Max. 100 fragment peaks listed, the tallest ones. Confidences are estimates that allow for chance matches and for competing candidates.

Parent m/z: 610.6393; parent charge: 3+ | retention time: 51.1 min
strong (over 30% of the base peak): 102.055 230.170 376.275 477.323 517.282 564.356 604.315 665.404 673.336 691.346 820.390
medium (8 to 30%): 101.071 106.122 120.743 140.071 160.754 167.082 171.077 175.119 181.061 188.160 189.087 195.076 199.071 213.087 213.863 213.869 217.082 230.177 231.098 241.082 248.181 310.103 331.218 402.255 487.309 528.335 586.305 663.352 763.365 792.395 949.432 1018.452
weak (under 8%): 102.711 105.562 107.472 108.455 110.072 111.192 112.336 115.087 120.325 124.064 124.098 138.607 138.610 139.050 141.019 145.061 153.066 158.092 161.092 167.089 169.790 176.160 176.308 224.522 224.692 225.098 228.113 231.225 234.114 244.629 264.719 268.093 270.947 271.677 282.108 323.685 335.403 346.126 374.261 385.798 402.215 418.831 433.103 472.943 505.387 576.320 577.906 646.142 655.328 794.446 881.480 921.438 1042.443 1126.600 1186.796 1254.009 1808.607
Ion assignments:
- 376.275: y1
- 477.323: y2
- 564.356: y3
- 665.404: y4
- 794.446: y5
- 881.480: y6
- 331.218: b1
- 402.255: b2
- 517.282: b3
- 604.315: b4
- 691.346: b5
- 820.390: b6
- 949.432: b7
- 586.305: b4-18
- 673.336: b5-18
- 1018.452: b8-18
- 374.261: a2
- 576.320: a4
- 663.352: a5
- 792.395: a6
- 921.438: a7
- 161.092: internal TS-28
- 171.077: internal TS-18
- 189.087: internal TS
- 199.071: internal SE-18
- 213.087: internal ET-18
- 217.082: internal SE
- 231.098: internal ET
- 346.126: internal SEE
- 102.055: imm. E
- 230.170: whole tag
Top hit: (tmt)-TADSSEESETSTK(tmt)
Match confidence: 99%
Precursor error: +0.9 ppm; Bonds covered: 12 of 12; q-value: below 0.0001; Organism: Drosophila melanogaster; Precursor neutral mass: 1828.896 Da; Residues whose order the peaks leave open: none

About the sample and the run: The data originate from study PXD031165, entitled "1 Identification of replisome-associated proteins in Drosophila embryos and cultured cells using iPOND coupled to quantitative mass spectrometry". The material is from Drosophila melanogaster. EdU pulse (about 10 min) or thymidine chase (30 min), formaldehyde fixation, click biotinylation, streptavidin capture; trypsin digestion, TMT10plex labelling, MudPIT LC-MS/MS on Exploris 480 (embryos) or Q Exactive HF (S2 cells), Proteome Discoverer search results. Conditions of this sample: material: whole embryos; time: 3-5 h after egg laying (post-MZT); extract: iPOND streptavidin pull-down of EdU-labelled nascent chromatin; multiplexed conditions: EdU pulse and thymidine chase replicates. enzyme=trypsin. How were the ions fragmented? By HCD.